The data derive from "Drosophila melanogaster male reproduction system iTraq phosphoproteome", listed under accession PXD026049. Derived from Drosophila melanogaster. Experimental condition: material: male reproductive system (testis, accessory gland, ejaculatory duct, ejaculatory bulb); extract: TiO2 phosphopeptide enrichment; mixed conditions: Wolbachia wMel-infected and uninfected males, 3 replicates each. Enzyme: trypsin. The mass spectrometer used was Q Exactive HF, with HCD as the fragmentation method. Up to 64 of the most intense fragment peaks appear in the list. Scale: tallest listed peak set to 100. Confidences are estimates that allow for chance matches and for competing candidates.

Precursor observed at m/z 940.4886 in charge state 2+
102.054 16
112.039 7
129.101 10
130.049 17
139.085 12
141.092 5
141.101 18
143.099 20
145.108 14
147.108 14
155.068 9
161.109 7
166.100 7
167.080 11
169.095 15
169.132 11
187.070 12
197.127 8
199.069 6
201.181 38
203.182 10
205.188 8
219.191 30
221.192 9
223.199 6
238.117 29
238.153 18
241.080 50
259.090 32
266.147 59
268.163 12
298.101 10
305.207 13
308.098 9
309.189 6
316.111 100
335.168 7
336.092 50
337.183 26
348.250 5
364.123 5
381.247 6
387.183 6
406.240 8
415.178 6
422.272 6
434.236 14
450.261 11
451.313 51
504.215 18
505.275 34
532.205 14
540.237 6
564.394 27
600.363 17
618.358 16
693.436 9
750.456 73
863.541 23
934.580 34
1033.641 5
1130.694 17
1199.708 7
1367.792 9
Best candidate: [Acetyl]-SEGVPAS[Phospho]PVAIGEIK[iTRAQ8plex] (toss-up, 50%) / [Acetyl]-SEGVPAS[Phospho]PVAIGELK[iTRAQ8plex] (toss-up, 50%)
Interpreted peaks (first sequence):
mz,ion
316.111,b3
750.456,y4
451.313,y1
336.092,PAS[Phospho] internal
241.080,b2-H2O
934.580,y6
259.090,b2
564.394,y2
863.541,y5
141.101,PA-CO internal
1130.694,y8
130.049,b1
600.363,y9-H3PO4²⁺
102.054,a1
169.095,PA internal
305.207,whole tag
268.163,VPA internal
187.070,EG internal
169.132,VP-CO internal
298.101,b3-H2O
693.436,y3
1367.792,y11-H3PO4
197.127,VP internal
1199.708,y9-H3PO4
415.178,b4
387.183,a4
381.247,PVAI internal
1033.641,y7
364.123,S[Phospho]PV internal